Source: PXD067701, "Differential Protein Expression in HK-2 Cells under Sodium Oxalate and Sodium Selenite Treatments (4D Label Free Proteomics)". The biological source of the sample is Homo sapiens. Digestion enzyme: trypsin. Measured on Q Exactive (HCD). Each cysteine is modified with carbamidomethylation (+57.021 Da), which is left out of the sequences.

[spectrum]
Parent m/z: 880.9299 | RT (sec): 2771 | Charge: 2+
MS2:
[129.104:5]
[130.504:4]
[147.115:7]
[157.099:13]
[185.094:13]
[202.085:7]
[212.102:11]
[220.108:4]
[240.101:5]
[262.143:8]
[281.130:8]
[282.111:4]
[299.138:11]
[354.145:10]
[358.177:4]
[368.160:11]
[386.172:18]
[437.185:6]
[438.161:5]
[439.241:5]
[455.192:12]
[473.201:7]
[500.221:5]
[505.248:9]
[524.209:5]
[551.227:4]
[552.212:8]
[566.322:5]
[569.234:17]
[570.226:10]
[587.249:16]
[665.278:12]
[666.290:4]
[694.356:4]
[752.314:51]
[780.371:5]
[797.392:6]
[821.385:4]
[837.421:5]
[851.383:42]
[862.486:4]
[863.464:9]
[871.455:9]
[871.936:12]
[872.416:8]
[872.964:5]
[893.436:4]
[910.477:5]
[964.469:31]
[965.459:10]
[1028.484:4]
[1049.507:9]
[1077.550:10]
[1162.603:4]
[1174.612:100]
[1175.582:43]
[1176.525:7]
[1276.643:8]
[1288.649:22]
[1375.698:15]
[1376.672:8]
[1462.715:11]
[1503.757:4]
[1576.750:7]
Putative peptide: SPNSSNPIIVSCGWDK, very strong
Mods: only the fixed ones
Monoisotopic mass: 1759.8199 Da
Mass error: +14.4 ppm
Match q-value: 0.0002
Organism: Homo sapiens
Neutral mass: 1759.845 Da
Residues whose order the peaks leave open: G13-W14
Explained peaks:
* 147.115 = y1
* 262.143 = y2
* 505.248 = y4
* 665.278 = y5
* 752.314 = y6
* 851.383 = y7
* 964.469 = y8
* 1077.550 = y9
* 1174.612 = y10
* 1288.649 = y11
* 1375.698 = y12
* 1462.715 = y13
* 1576.750 = y14
* 837.421 = y15^2+
* 185.094 = b2
* 299.138 = b3
* 386.172 = b4
* 473.201 = b5
* 587.249 = b6
* 797.392 = b8
* 910.477 = b9
* 129.104 = y1-18
* 780.371 = y14-17^2+
* 281.130 = b3-18
* 282.111 = b3-17
* 368.160 = b4-18
* 455.192 = b5-18
* 569.234 = b6-18
* 570.226 = b6-17
* 666.290 = b7-18
* 157.099 = a2
* 358.177 = a4
* 872.416 = prec-17^2+
* 202.085 = internal NS